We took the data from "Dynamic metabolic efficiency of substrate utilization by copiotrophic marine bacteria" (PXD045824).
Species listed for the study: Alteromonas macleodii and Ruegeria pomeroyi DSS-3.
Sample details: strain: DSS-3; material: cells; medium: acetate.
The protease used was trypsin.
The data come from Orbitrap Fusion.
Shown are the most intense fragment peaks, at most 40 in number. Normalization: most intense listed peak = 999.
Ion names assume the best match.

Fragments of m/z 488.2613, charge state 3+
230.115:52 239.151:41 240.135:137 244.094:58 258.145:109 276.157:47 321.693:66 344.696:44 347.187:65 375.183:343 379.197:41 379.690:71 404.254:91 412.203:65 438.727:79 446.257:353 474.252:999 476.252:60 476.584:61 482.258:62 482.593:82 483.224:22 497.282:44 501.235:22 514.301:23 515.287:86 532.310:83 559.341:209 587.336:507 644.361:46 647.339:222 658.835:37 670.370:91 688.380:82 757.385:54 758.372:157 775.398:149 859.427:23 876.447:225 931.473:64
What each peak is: 230.115 (int(TQ)), 244.094 (int(QD)), 258.145 (y(2)-H2O), 276.157 (y(2)), 344.696 (b(6)++), 347.187 (a(3)), 375.183 (b(3)), 379.197 (y(6)-H2O++), 379.690 (y(6)-NH3++), 404.254 (y(3)), 438.727 (y(7)++), 446.257 (a(4)), 474.252 (b(4)), 482.258 (prec-H2O+++), 482.593 (prec-NH3+++), 501.235 (int(DQKE)), 514.301 (y(4)-H2O), 515.287 (y(4)-NH3), 532.310 (y(4)), 559.341 (a(5)), 587.336 (b(5)), 647.339 (y(5)), 658.835 (b(11)++), 670.370 (b(6)-H2O), 688.380 (b(6)), 757.385 (y(6)-H2O), 758.372 (y(6)-NH3), 775.398 (y(6)), 859.427 (y(7)-NH3), 876.447 (y(7)), 931.473 (b(8))
Possible peptides:
  RSMVLTQDQKEK (99%)
PTMs: none | Formula: C60H107N19O21S | Calculated monoisotopic mass: 1461.7610 Da | Precursor mass error: +0.8 ppm | Intensity explained: 89% | Protein match: ATP-dependent zinc metalloprotease FtsH (ftsH, Q5LNU8) | Residues: 403-414 | Taxon: Ruegeria pomeroyi | Measured neutral mass: 1461.762 Da